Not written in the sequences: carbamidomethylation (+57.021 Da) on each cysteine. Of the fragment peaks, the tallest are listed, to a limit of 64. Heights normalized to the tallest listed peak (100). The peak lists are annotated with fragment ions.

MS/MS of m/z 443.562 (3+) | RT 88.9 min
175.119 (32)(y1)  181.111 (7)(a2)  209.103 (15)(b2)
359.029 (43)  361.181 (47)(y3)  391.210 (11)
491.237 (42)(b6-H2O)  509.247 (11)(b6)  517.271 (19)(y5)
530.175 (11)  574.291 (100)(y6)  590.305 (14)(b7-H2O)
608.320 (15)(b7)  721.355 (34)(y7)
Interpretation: AHGGVSVFGGVGER
Match confidence: very strong, 99%
Also possible: -
PTMs: none
Calculated monoisotopic mass: 1327.6633 Da
Matched intensity: 84%

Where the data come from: Sample details: organism: Trichodesmium; material: colonies of mixed morphology; setting: open ocean surface, subtropical Atlantic; extract: SDS protein extract, tryptic digest. Protease: trypsin. Instrument for these spectra: Q Exactive HF.